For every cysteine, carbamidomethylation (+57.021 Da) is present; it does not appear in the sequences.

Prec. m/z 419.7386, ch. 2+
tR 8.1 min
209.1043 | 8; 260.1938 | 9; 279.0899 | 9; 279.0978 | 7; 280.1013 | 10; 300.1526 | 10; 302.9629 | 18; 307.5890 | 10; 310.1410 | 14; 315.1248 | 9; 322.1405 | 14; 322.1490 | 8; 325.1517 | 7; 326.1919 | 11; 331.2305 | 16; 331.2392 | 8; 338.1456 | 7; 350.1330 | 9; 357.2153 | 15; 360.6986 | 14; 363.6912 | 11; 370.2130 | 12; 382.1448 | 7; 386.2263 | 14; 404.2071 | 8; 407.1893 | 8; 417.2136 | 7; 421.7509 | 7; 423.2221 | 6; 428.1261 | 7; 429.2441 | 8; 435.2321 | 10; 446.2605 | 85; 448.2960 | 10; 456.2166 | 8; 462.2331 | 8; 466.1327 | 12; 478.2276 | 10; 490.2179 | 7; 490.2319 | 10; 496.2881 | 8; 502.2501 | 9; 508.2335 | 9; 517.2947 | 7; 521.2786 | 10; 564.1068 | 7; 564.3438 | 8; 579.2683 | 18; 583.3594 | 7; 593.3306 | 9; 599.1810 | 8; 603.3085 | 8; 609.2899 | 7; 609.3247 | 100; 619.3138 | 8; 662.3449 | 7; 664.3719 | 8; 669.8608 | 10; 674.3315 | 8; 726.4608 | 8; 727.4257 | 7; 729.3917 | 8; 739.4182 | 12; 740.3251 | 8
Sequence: TKYN[Deamidated]ALK
P(correct): 0.90
Monoisotopic mass: 837.4596 Da; Precursor mass error: +3.6 ppm; Matched intensity: 40%; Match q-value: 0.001; Organism: Bos taurus; Observed mass: 837.463 Da; Stretches of unproven order: T1-K2, L6-K7
Assigned peaks: 260.1938: y2, 331.2305: y3, 446.2605: y4, 609.3247: y5, 508.2335: b4, 579.2683: b5, 360.6986: y6-NH3++, 490.2319: b4-H2O, 674.3315: b6-H2O, 300.1526: internal-N[Deamidated]AL, 350.1330: internal-YN[Deamidated]A, 407.1893: internal-KYN[Deamidated], 478.2276: internal-KYN[Deamidated]A

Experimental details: Sample: Brucella abortus. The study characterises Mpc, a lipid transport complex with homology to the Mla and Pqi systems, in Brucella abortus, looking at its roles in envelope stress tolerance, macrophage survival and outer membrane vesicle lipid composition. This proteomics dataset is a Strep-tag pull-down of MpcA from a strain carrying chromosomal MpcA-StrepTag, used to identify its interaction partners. Sample details: material: cell lysate; extract: Strep-tag affinity pull-down of MpcA (MagStrep XT beads). The protease here was trypsin. Spectrometer: timsTOF Pro.